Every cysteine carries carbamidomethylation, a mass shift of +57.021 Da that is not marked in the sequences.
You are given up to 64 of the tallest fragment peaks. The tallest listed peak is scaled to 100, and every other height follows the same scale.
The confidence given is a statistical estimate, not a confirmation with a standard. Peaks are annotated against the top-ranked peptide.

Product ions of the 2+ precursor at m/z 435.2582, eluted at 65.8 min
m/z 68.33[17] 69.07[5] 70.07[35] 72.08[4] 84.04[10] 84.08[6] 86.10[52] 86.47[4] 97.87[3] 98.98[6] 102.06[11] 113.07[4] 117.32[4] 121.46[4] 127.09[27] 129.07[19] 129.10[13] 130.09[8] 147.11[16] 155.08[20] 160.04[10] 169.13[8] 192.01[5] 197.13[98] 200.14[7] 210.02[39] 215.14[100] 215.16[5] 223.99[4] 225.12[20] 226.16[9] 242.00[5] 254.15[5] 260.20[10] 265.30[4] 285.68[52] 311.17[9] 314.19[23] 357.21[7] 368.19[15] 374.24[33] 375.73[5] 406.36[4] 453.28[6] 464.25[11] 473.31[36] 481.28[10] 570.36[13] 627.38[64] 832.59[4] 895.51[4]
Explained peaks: 215.14: a2, 197.13: int(PV), 627.38: y6, 285.68: y5(2+), 86.10: immonium L/I, 473.31: y4, 70.07: immonium P, 374.24: y3, 127.09: int(GP-CO), 314.19: y6(2+), 155.08: int(GP), 225.12: b2-H2O, 147.11: y1, 368.19: int(GPVN), 570.36: y5, 129.10: y1-H2O, 102.06: a1, 84.04: immonium E-H2O, 260.20: y2, 311.17: int(PVN), 169.13: int(PV-CO), 130.09: y1-NH3, 357.21: y3-NH3, 84.08: immonium K-NH3, 254.15: int(GPV), 72.08: immonium V
Suggested sequence: EIGPVNIK - 0.99
PTMs: none; Elemental formula: C39H68N10O12; Precursor error: +0.0 ppm; Share of listed intensity explained: 78%; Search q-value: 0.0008; Order not shown by the fragments: E1-I2

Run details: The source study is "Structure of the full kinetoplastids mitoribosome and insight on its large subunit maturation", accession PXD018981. Organisms in this study: Leishmania tarentolae and Trypanosoma cruzi cruzi. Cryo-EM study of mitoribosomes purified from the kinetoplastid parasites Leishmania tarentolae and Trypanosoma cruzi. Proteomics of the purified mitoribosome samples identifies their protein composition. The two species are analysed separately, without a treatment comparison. Digestion was done with trypsin. Instrument = Q Exactive.